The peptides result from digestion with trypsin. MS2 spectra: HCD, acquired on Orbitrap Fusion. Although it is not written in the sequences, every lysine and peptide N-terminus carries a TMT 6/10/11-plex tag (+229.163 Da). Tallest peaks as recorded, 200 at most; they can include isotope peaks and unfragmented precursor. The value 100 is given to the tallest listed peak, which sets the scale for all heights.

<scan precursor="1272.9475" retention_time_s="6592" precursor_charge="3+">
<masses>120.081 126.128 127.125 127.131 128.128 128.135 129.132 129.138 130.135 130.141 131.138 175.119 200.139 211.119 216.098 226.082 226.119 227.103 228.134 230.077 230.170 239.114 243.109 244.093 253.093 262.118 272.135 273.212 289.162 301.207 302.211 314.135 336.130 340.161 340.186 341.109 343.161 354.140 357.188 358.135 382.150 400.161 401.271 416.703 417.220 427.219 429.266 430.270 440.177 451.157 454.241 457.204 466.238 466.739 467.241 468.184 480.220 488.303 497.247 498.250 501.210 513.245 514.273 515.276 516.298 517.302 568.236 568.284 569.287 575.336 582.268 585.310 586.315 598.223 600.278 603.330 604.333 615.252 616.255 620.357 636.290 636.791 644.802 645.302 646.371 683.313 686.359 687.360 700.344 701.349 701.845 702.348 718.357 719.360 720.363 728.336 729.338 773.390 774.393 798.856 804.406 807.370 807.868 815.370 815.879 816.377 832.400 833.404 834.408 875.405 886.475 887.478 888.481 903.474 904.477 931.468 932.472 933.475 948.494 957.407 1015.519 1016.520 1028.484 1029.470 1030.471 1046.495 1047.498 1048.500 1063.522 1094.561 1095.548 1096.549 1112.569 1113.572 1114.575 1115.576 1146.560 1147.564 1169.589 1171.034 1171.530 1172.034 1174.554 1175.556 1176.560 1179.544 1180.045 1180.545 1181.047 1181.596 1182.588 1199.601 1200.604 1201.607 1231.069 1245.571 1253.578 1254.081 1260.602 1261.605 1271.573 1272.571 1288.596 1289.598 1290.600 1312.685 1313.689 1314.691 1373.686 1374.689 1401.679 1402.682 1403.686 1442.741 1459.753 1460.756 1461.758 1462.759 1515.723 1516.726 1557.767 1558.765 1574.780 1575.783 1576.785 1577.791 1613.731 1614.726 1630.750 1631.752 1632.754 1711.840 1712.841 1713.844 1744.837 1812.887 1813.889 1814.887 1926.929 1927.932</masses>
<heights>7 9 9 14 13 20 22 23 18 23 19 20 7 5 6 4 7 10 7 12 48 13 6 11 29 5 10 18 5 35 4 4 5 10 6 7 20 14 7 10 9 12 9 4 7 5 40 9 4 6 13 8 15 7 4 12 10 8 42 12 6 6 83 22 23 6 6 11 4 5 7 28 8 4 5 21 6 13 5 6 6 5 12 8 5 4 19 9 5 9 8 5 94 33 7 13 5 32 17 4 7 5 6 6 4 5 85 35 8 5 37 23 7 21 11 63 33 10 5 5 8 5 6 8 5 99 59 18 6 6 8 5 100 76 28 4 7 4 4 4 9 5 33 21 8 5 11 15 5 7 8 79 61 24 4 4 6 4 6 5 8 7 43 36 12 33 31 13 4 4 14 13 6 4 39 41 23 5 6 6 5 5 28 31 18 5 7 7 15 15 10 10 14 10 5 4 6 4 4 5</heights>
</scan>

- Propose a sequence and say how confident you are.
  #1 AQSSDNVDQNINDLFNTHDFLSPELSTAPGANR (0.99)

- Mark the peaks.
  y11 1112.57
b8 1046.50
b5 718.36
b6 832.40
y5 514.27
y12 1199.60
y11 isotope 1113.57
b7 931.47
y12 isotope 1200.60
b8 isotope 1047.50
cleaved tag 230.17
b10 1288.60
y5-NH3 497.25
y14 isotope 1460.76
b2 429.27
y14 1459.75
y9 886.48
b10 isotope 1289.60
b6 isotope 833.40
b1 301.21
b5 isotope 719.36
b9 1174.55
b7 isotope 932.47
y13 1312.69
y8 773.39
y13 isotope 1313.69
y15 isotope 1575.78
int HD 253.09
y6 585.31
y15 1574.78
y11 2nd isotope 1114.58
y12 2nd isotope 1201.61
y14 2nd isotope 1461.76
reporter ion 129.14
b3 516.30
reporter ion 130.14
y9 isotope 887.48
y5 isotope 515.28
reporter ion 129.13
b4 603.33
a7 903.47
b9 isotope 1175.56
y1 175.12
reporter ion 128.14
int VDQ 343.16
y7 686.36
reporter ion 131.14
reporter ion 130.14
b8 2nd isotope 1048.50
a1 273.21
y15 2nd isotope 1576.79
y8 isotope 774.39
b13 isotope 1631.75
b19++ 2nd isotope 1180.55
b13 1630.75
int THD 354.14
b11 1401.68
reporter ion 127.13
y16 isotope 1712.84
reporter ion 128.13
int TH 239.11
b11 isotope 1402.68
y13 2nd isotope 1314.69
b10 2nd isotope 1290.60
int HDF 400.16
int NTHD 468.18
y5-NH3 isotope 498.25
int DN 230.08
b19++ isotope 1180.05
int DQ 244.09
a7 isotope 904.48
y6-NH3 568.28
y16 1711.84
int DQN 358.14
b13 2nd isotope 1632.75
y16 2nd isotope 1713.84
b7 2nd isotope 933.48
int PE 227.10
y2-NH3 272.14
int PGAN 340.16
reporter ion 127.13
reporter ion 126.13
a2 401.27
b2 isotope 430.27
b19-NH3++ isotope 1171.53
y7 isotope 687.36
b8-NH3 1029.47
y6 isotope 586.32
a3 488.30
y11-NH3 1095.55
y10 1015.52
int NVDQ 457.20
b9 2nd isotope 1176.56
b6 2nd isotope 834.41
y4 417.22
b13-NH3 1613.73
a9 1146.56
int APG 226.12
b5 2nd isotope 720.36
a6 804.41
int NI-CO 200.14
y12-H2O 1181.60
imm. F 120.08
y9 2nd isotope 888.48
b13-NH3 isotope 1614.73
int NI 228.13
b6-NH3 815.37
int QN 243.11
int QS 216.10
y17 isotope 1813.89
b8-H2O 1028.48
b12 1515.72
int PEL 340.19
int THDF 501.21
a10 1260.60
b4 isotope 604.33
int HDFL 513.25
b3 isotope 517.30
y11-H2O 1094.56
b11 2nd isotope 1403.69
b12 isotope 1516.73
b5-H2O 700.34
y15-NH3 1557.77
a4 575.34
int THD-H2O 336.13
y18 isotope 1927.93
y14 3rd isotope 1462.76
b6-NH3 isotope 816.38
b19++ 1179.54
int TH-CO 211.12
y10 isotope 1016.52
b8-NH3 isotope 1030.47
b19-NH3++ 2nd isotope 1172.03
y15 3rd isotope 1577.79
y2 289.16
a10 isotope 1261.61
y15-NH3 isotope 1558.77
y11-NH3 isotope 1096.55
int LSPE 427.22
int FN 262.12
b19++ 3rd isotope 1181.05
b19-NH3++ 1171.03
a9 isotope 1147.56
b1 isotope 302.21
a11 1373.69
y6-NH3 isotope 569.29
y17 1812.89
a11 isotope 1374.69
y11 3rd isotope 1115.58
y18 1926.93
y17 2nd isotope 1814.89
int SPE 314.14

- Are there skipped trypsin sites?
  Zero missed sites.